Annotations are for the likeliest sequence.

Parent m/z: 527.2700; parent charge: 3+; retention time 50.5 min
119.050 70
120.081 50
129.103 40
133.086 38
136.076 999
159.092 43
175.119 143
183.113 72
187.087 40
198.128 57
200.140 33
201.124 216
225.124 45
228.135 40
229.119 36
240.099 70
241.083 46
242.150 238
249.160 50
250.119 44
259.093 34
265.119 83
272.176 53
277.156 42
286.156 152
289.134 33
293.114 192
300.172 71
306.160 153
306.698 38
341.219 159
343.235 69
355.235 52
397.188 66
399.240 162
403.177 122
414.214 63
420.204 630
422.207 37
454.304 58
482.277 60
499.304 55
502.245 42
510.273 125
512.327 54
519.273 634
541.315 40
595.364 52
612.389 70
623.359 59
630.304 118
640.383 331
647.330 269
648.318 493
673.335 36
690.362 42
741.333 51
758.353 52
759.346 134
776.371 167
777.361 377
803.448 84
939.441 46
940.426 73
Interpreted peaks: 136.08 -> Y immonium | 159.09 -> W immonium | 175.12 -> y1 | 200.14 -> QV-CO internal | 201.12 -> Q[Deamidated]V-CO internal | 225.12 -> b2-NH3 | 228.14 -> QV internal | 229.12 -> Q[Deamidated]V internal | 241.08 -> EQ[Deamidated]-H2O internal | 242.15 -> b2 | 249.16 -> LY-CO internal | 259.09 -> EQ[Deamidated] internal | 265.12 -> YE-CO internal | 272.18 -> WL-CO internal | 277.16 -> LY internal | 286.16 -> VW internal | 289.13 -> y2-NH3 | 293.11 -> YE internal | 300.17 -> WL internal | 306.16 -> y2 | 341.22 -> b3 | 399.24 -> VWL internal | 403.18 -> y3-NH3 | 414.21 -> QVW internal | 420.20 -> y3 | 502.25 -> y4-NH3 | 510.27 -> b4-NH3 | 519.27 -> y4 | 612.39 -> a5 | 623.36 -> b5-NH3 | 640.38 -> b5 | 648.32 -> y5 | 759.35 -> y6-H2O | 777.36 -> y6 | 803.45 -> b6 | 940.43 -> y7
Best candidate: IQVWLYEQ[Deamidated]VNMR [0.95]
Modifications: deamidation on Q8 | Chemical formula: C72H110N18O20S | Calculated mass: 1578.7864 Da | Precursor error: +1.1 ppm | Matched intensity: 77% | Backbone bonds with an ion: 9 of 11 | From protein: Small nuclear ribonucleoprotein E (SNRPE, P62304) | Location: 31-42 | Protein's organism: Homo sapiens | Neutral mass: 1578.788 Da

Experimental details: Sampled organism(s): Homo sapiens. Cleavage enzyme: trypsin. Spectra were acquired by HCD fragmentation.